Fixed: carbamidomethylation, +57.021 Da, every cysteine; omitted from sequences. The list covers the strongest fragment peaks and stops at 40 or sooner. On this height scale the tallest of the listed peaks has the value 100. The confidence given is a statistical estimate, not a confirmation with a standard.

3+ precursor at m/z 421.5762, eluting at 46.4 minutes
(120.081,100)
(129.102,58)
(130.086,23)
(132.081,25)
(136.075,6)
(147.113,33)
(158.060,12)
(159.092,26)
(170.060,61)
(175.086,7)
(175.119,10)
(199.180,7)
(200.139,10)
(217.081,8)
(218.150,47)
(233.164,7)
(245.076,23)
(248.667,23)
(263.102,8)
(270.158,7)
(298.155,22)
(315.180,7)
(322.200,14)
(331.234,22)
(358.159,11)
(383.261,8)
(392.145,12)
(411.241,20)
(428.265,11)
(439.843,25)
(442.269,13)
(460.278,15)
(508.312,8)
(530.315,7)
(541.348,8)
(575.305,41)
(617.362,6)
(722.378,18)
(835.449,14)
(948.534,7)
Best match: WKLLFDEIAK
Estimated probability: 99%
Close rivals: none in contention
Mods: none; Chemical formula: C62H95N13O15; Monoisotopic mass: 1261.7071 Da; Matched intensity: 71%; Backbone bonds with an ion: 8 of 9
Marked peaks:
m/z 120.081: imm F
m/z 129.102: y(1)-H2O
m/z 218.150: y(2)
m/z 575.305: y(5)
m/z 147.113: y(1)
m/z 159.092: imm W
m/z 245.076: int. DE
m/z 130.086: y(1)-NH3
m/z 298.155: b(2)-NH3
m/z 331.234: y(3)
m/z 411.241: b(3)-NH3
m/z 722.378: y(6)
m/z 460.278: y(4)
m/z 835.449: y(7)
m/z 442.269: y(4)-H2O
m/z 392.145: int. FDE
m/z 428.265: b(3)
m/z 358.159: int. DEI
m/z 200.139: y(2)-H2O
m/z 541.348: b(4)
m/z 217.081: int. DE-CO
m/z 263.102: int. FD
m/z 315.180: b(2)
m/z 530.315: y(9)-NH3(2+)
m/z 948.534: y(8)

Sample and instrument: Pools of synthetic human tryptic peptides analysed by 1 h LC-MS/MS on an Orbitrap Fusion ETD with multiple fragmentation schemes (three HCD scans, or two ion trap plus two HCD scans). The sample: run type: standard. Note that fragmentation was by HCD. These are synthetic peptides, not a digest.